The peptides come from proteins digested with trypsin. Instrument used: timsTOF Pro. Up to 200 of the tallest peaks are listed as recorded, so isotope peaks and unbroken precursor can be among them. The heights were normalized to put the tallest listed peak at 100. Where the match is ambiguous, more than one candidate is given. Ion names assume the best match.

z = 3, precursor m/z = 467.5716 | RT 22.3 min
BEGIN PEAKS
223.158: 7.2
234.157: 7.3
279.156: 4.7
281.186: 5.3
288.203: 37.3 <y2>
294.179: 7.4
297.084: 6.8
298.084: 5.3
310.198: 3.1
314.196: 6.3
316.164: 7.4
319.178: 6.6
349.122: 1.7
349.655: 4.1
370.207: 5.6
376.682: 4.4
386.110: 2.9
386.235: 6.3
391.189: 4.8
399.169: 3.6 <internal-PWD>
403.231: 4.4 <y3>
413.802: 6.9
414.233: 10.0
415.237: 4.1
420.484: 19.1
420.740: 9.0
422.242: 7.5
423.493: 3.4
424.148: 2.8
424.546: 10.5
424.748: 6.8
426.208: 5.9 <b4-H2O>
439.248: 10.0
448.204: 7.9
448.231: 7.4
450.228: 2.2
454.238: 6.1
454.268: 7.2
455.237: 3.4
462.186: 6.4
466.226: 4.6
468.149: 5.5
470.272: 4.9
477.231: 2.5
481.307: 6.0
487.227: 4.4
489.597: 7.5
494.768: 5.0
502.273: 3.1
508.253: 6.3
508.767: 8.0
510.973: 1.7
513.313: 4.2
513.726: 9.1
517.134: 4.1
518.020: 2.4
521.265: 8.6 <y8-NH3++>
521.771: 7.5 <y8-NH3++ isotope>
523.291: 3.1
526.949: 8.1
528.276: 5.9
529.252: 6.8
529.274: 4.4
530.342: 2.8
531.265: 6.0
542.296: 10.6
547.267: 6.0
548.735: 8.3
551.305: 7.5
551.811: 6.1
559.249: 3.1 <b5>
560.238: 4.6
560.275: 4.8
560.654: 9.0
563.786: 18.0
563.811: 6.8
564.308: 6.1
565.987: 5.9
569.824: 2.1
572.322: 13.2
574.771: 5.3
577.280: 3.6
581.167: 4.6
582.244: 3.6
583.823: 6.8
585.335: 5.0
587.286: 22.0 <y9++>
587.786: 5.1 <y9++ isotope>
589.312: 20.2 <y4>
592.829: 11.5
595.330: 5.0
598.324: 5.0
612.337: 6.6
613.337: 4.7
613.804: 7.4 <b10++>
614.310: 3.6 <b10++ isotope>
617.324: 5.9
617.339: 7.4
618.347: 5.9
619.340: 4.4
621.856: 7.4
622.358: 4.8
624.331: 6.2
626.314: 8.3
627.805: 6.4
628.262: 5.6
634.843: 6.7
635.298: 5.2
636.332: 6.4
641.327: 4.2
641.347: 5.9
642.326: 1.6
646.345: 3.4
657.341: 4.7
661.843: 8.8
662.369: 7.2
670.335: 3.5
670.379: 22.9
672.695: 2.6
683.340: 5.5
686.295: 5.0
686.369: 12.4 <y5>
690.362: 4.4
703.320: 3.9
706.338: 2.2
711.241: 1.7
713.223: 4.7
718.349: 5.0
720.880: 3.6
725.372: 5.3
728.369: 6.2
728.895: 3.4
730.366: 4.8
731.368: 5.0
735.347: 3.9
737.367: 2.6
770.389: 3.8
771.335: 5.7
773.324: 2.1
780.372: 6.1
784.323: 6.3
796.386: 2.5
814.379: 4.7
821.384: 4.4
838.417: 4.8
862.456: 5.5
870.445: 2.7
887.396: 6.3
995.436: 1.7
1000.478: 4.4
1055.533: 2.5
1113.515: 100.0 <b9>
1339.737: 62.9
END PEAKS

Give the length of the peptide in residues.
11 amino acid residues.

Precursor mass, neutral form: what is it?
From (m/z − 1.00728) × 3 we get 1399.693 Da.

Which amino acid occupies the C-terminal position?
Arginine, R.

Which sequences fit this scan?
ARDTDRPWDLR
Estimated probability: 99%